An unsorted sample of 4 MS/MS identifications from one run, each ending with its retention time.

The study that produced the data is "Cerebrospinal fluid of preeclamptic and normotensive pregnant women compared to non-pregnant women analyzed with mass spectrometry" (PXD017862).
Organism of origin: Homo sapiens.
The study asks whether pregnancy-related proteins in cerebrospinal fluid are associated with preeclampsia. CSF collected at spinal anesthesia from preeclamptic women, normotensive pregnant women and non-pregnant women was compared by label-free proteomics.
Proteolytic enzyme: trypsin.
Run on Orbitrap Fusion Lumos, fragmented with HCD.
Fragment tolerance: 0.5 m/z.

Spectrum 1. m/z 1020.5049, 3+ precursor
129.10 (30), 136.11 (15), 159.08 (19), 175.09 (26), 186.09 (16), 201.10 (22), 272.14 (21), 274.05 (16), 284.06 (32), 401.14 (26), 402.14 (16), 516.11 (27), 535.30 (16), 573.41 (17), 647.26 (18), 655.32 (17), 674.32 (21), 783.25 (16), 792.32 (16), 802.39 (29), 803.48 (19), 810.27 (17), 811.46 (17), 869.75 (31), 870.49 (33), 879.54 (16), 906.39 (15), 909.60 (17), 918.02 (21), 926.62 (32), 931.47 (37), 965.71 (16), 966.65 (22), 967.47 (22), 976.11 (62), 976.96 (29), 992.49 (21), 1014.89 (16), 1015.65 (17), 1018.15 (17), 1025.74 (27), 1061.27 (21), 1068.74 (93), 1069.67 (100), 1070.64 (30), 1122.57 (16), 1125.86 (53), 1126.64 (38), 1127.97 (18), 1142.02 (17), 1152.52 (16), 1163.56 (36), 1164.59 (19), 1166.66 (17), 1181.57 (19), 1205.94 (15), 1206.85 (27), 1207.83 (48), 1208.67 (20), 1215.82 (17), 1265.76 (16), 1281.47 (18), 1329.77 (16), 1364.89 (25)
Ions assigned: 175.09 [y1 +R], 573.41 [y5], 674.32 [y6 +T], 802.39 [y7 +K], 931.47 [y8 +E], 1068.74 [y9 +H], 1181.57 [y10 +L], 869.75 [y15(2+)], 926.62 [y16(2+) +L], 976.11 [y17(2+) +V], 1025.74 [y18(2+) +V], 1125.86 [y20(2+) +LS], 1364.89 [y24(2+)], 647.26 [b6], 810.27 [b7 +Y], 272.14 [y2-H2O], 1163.56 [y10-H2O], 792.32 [b7-H2O], 201.10 [a2], 136.11 [immonium Y], 803.48 [y7 isotope], 1164.59 [y10-H2O isotope]
Plausible peptides:
- MPCAEDYLSVVLNQLCVLHEKTPVSDR (near certain)
Elution time: 80.0 minutes

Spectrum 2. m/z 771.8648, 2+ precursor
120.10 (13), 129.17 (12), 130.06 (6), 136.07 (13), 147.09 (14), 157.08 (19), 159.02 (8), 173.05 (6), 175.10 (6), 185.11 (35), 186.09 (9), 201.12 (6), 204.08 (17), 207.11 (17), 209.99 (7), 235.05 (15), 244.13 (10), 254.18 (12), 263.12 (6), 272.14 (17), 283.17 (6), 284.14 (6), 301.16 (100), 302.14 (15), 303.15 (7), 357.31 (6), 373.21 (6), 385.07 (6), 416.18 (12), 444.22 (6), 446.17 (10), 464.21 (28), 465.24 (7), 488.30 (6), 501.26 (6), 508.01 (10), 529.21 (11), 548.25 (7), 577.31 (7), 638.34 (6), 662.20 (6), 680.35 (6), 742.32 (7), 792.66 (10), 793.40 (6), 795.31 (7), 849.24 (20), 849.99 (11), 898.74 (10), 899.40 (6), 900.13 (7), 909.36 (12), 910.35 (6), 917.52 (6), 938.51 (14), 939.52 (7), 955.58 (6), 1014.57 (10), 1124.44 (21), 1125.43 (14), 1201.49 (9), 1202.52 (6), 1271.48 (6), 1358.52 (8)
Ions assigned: 147.09 [y1 +K], 204.08 [y2 +G], 301.16 [y3 +P], 464.21 [y4 +Y], 577.31 [y5 +I], 795.31 [y7 +CD], 909.36 [y8 +N], 1124.44 [y10 +SQ], 1271.48 [y11 +F], 1358.52 [y12 +S], 185.11 [b2 +IA], 272.14 [b3 +S], 283.17 [y3-H2O], 284.14 [y3-NH3], 446.17 [y4-H2O], 254.18 [b3-H2O], 488.30 [b5-H2O], 157.08 [a2], 244.13 [a3], 120.10 [immonium F], 136.07 [immonium Y], 465.24 [y4 isotope], 910.35 [y8 isotope], 1125.43 [y10 isotope]
Plausible peptides:
- IASFSQNCDIYPGK (near certain)
Elution time: 39.9 minutes

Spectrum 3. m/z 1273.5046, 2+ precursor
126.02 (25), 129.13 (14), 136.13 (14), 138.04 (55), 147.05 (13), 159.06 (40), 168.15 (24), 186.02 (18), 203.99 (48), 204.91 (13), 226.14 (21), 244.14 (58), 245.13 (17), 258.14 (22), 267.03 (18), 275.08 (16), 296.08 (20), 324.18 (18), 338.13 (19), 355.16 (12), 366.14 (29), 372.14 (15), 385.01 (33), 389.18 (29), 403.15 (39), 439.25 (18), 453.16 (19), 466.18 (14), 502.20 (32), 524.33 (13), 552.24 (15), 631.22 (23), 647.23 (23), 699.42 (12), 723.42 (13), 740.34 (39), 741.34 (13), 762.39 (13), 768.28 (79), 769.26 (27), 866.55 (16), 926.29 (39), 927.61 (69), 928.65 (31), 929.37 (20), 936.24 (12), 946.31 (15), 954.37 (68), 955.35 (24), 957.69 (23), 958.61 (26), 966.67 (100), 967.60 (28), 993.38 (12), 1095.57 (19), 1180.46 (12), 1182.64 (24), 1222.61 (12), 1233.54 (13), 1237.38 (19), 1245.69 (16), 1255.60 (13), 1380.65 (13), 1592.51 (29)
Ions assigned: 147.05 [y1 +K], 275.08 [y2 +Q], 389.18 [y3 +N], 647.23 [y5 +EE], 762.39 [y6 +D], 993.38 [y8 +CQ], 1237.38 [y10 +DE], 1592.51 [y13 +PEE], 958.61 [y15(2+) +HW], 403.15 [b3 +DTW], 502.20 [b4 +V], 631.22 [b5 +E], 768.28 [b6 +H], 954.37 [b7 +W], 1180.46 [b9 +PE], 129.13 [y1-H2O], 258.14 [y2-NH3], 372.14 [y3-NH3], 740.34 [a6], 926.29 [a7], 159.06 [immonium W], 769.26 [b6 isotope], 955.35 [b7 isotope]
Plausible peptides:
- DTWVEHWPEEDECQDEENQK (near certain)
Elution time: 44.9 minutes

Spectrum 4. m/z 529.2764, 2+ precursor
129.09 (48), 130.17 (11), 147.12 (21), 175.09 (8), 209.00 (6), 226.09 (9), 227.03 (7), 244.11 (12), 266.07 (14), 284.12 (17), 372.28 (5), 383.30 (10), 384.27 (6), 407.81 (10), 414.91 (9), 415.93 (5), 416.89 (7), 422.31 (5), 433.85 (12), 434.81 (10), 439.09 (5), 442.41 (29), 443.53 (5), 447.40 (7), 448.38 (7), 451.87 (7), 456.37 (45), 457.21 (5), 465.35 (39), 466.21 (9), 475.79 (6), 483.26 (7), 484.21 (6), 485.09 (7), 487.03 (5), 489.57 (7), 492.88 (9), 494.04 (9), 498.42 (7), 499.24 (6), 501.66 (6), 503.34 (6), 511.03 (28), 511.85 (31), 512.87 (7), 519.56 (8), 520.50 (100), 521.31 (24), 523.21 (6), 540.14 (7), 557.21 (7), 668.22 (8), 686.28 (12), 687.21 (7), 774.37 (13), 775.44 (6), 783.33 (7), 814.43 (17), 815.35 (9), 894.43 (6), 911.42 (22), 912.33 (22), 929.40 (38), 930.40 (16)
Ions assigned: 147.12 [y1 +K], 284.12 [y2 +H], 383.30 [y3 +V], 557.21 [y5 +AC], 686.28 [y6 +E], 814.43 [y7 +K], 407.81 [y7(2+)], 929.40 [y8 +D], 465.35 [y8(2+)], 244.11 [b2 +KD], 372.28 [b3 +K], 774.37 [b7], 911.42 [b8 +H], 129.09 [y1-H2O], 266.07 [y2-H2O], 668.22 [y6-H2O], 912.33 [y8-NH3], 226.09 [b2-H2O], 483.26 [b4-H2O], 894.43 [b8-NH3], 456.37 [b8(2+) or y8-H2O(2+)], 520.50 [precursor-H2O(2+)], 687.21 [y6 isotope], 775.44 [b7 isotope], 815.35 [y7 isotope], 930.40 [y8 isotope]
Plausible peptides:
- KDKEACVHK (near certain)
Elution time: 1.4 minutes